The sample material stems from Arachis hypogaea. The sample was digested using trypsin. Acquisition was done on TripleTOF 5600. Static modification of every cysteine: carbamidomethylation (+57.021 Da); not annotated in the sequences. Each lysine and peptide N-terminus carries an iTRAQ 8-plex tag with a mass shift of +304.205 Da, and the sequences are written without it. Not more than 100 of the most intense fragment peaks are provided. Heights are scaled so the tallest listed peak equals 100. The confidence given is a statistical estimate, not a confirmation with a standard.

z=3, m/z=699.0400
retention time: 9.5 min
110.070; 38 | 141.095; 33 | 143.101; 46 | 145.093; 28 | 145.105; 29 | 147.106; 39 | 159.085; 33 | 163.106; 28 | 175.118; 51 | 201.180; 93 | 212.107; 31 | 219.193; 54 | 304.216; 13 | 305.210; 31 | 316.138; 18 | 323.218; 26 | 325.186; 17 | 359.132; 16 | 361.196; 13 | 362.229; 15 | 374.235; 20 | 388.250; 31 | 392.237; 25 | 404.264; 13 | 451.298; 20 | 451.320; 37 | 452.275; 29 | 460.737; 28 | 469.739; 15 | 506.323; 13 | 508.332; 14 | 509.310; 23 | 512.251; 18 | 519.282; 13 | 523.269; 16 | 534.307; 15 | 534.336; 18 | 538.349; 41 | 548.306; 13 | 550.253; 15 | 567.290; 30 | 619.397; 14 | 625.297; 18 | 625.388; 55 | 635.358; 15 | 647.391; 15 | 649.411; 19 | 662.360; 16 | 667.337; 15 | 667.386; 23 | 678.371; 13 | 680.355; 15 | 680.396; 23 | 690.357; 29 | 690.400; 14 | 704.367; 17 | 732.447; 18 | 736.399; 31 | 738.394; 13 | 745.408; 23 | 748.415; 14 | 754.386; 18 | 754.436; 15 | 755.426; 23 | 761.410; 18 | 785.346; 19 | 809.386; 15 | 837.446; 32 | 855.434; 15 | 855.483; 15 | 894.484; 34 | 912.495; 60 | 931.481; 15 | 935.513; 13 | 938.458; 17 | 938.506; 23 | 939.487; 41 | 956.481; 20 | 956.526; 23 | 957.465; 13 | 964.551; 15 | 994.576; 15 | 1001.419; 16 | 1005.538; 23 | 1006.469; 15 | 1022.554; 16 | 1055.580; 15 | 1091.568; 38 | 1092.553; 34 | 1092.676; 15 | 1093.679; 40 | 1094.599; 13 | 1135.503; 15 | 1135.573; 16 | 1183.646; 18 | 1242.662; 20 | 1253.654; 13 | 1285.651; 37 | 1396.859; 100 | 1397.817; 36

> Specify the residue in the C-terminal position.
K (lysine).

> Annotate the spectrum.
451.320 y1, 452.275 b1, 509.310 b2, 538.349 y2, 625.388 y3, 662.360 y10-H2O^2, 667.386 b4, 736.399 b5-H2O, 754.436 y4, 837.446 b6-H2O, 855.434 b6, 855.483 y5, 894.484 y6-H2O, 912.495 y6, 938.506 b7-H2O, 956.481 b7, 1022.554 y7-H2O, 1055.580 b8, 1183.646 b9

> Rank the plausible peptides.
FGTGSTTVQGTESSK (firm, 99%)